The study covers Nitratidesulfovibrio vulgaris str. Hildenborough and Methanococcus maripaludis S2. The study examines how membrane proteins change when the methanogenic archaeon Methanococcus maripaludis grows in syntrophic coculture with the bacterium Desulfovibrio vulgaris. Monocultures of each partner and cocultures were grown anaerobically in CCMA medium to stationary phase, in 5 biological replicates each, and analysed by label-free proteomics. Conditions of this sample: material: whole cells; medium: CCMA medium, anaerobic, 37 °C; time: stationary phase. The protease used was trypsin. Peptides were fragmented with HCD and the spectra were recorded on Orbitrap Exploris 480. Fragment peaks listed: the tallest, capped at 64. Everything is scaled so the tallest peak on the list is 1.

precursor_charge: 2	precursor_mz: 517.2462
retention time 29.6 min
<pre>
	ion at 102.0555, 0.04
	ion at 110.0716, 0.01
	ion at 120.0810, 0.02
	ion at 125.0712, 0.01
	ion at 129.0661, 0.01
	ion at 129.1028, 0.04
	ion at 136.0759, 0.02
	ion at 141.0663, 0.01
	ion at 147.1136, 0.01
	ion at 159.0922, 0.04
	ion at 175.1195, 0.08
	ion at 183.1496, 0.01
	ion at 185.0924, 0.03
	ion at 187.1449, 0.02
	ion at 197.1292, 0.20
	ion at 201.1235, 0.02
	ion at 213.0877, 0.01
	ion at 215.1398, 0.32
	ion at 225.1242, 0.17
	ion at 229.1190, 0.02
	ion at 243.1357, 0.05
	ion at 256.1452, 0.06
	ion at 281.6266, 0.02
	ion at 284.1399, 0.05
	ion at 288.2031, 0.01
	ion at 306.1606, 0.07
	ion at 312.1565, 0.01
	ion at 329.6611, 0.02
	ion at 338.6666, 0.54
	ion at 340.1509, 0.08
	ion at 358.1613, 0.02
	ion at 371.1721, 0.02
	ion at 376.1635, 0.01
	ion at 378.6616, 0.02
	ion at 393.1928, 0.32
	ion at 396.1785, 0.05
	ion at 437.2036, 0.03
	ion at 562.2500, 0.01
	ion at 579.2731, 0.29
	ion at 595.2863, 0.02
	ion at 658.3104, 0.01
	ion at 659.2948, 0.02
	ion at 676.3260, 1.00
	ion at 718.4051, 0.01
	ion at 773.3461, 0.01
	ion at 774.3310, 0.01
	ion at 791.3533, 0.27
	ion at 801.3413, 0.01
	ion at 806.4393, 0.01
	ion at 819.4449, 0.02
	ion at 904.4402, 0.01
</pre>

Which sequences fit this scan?
#1 ELDPWSMR (prob. 99%)

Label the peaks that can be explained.
175.12 (y(1)) | 306.16 (y(2)) | 393.19 (y(3)) | 579.27 (y(4)) | 676.33 (y(5)) | 338.67 (y(5)^2) | 791.35 (y(6)) | 396.18 (y(6)^2) | 904.44 (y(7)) | 243.14 (b(2)) | 358.16 (b(3)) | 376.16 (y(3)-NH3) | 562.25 (y(4)-NH3) | 281.63 (y(4)-NH3^2) | 658.31 (y(5)-H2O) | 659.29 (y(5)-NH3) | 329.66 (y(5)-H2O^2) | 773.35 (y(6)-H2O) | 774.33 (y(6)-NH3) | 225.12 (b(2)-H2O) | 340.15 (b(3)-H2O) | 437.20 (b(4)-H2O) | 102.06 (a(1)) | 215.14 (a(2)) | 185.09 (internal-DP-CO) | 201.12 (internal-LD-CO) | 213.09 (internal-DP) | 229.12 (internal-LD) | 256.15 (internal-PW-CO) | 284.14 (internal-PW) | 371.17 (internal-PWS) | 159.09 (imm W)

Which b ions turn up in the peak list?
b2 and b3.

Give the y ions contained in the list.
y1, y2, y3, y4, y5, y6 and y7.